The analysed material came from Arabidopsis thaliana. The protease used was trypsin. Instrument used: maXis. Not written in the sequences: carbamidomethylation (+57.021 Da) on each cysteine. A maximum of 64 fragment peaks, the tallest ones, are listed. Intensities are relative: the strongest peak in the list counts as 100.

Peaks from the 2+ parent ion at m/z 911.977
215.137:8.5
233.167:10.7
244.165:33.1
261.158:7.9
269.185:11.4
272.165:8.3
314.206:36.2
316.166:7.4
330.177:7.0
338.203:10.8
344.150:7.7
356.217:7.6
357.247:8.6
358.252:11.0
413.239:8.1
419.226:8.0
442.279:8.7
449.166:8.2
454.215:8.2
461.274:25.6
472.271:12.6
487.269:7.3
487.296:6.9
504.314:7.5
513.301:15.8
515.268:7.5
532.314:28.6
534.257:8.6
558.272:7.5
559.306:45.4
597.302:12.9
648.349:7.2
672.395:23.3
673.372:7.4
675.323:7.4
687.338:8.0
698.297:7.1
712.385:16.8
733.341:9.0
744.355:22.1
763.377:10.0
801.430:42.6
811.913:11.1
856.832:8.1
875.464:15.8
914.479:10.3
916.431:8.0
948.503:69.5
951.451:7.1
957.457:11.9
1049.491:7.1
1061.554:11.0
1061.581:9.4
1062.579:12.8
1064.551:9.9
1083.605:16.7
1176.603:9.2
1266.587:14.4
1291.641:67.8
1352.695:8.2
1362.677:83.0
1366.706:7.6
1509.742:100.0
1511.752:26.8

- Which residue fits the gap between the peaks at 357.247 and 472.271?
  A gap of 115.024 fits aspartate (D), residue mass 115.027.

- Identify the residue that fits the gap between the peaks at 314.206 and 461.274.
  With a residue mass of 147.068, phenylalanine (F) matches the gap of 147.068.

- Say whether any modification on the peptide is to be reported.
  No modifications to list.

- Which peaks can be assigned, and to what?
  244.165 -> y2; 261.158 -> IF internal; 314.206 -> b3; 357.247 -> y3; 449.166 -> FADD internal; 461.274 -> b4; 472.271 -> y4; 504.314 -> a5; 532.314 -> b5; 559.306 -> y5; 672.395 -> y6; 744.355 -> b7-H2O; 801.430 -> y7; 811.913 -> y14++; 875.464 -> b8; 948.503 -> y8; 1061.581 -> y9; 1176.603 -> y10; 1291.641 -> y11; 1362.677 -> y12; 1509.742 -> y13

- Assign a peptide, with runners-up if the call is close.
  SLIFADDLFELSDIPK
Reliability: secure
Alternatives: none close

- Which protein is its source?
  Outer envelope protein 64, mitochondrial (OM64, F4KCL7), residues 245 to 260 (shared; other genes: 1).

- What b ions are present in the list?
  b3, b4, b5 and b8.

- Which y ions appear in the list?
  y2, y3, y4, y5, y6, y7, y8, y9, y10, y11, y12, y13 and y14.

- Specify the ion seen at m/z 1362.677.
  Ion y12 is the peak at m/z 1362.677: the last 12 residues (ADDLFELSDIPK), charge 1+.